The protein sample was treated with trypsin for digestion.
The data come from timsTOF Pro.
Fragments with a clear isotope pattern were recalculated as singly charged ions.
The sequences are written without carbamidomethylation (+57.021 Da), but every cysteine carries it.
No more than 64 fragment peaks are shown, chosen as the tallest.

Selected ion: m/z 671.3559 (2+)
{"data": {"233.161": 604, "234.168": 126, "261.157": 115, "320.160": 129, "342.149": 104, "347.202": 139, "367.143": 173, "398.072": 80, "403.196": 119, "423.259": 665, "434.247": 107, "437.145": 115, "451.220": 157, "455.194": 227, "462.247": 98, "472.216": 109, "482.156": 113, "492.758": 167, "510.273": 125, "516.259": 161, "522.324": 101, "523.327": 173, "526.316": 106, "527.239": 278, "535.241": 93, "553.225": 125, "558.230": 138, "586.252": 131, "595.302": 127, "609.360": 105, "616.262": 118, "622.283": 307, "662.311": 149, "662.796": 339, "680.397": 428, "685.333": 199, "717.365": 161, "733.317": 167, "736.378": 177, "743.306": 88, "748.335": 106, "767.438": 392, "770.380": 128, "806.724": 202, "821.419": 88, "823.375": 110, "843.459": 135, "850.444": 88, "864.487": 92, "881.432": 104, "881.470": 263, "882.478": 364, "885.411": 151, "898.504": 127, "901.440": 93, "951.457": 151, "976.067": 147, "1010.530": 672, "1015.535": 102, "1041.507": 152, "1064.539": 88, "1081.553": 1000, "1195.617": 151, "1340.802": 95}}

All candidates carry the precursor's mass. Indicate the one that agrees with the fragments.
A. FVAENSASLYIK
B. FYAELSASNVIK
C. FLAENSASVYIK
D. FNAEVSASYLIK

C, that is, FLAENSASVYIK. Matched b and y fragment ions: 2 for A, 1 for B, 11 for C and 1 for D.

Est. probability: 99%
Ions assigned: y3 = 423.259, y4 = 522.324, y5 = 609.360, y6 = 680.397, y7 = 767.438, y8 = 881.470, y9 = 1010.530, y10 = 1081.553, b2 = 261.157, b6 = 662.311, b11 = 1195.617, y10-17 = 1064.539, b9-18 = 901.440, a2 = 233.161